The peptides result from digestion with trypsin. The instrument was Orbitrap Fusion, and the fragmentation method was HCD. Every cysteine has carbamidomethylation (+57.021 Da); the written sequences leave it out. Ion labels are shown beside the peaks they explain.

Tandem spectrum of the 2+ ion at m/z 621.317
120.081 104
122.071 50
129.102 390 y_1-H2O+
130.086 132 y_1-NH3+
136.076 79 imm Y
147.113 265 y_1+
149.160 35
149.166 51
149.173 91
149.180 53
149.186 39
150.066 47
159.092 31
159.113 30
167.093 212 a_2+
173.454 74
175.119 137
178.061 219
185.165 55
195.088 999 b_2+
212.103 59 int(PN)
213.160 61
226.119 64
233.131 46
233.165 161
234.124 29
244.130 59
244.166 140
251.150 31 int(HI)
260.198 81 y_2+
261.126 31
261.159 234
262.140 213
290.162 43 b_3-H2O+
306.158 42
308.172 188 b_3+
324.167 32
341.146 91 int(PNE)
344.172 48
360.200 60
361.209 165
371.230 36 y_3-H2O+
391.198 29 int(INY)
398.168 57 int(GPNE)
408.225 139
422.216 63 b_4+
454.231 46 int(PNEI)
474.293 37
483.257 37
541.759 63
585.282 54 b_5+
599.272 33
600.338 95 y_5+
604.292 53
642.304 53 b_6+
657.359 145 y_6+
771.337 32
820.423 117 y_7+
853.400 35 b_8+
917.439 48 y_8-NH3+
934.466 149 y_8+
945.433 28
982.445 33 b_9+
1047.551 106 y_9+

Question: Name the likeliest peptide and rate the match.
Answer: GHINYGPNEIK, firm

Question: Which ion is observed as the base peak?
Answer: The peak at m/z 195.088 comes from b_2+, that is, the first 2 residues (GH), charge 1+.

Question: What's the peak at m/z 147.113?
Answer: m/z 147.113 is due to y_1+, that is, the last residue (K), charge 1+.

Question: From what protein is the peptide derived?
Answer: DUF4015 domain-containing protein (HMPREF0397_1175, D5RD90), residues 431 to 441.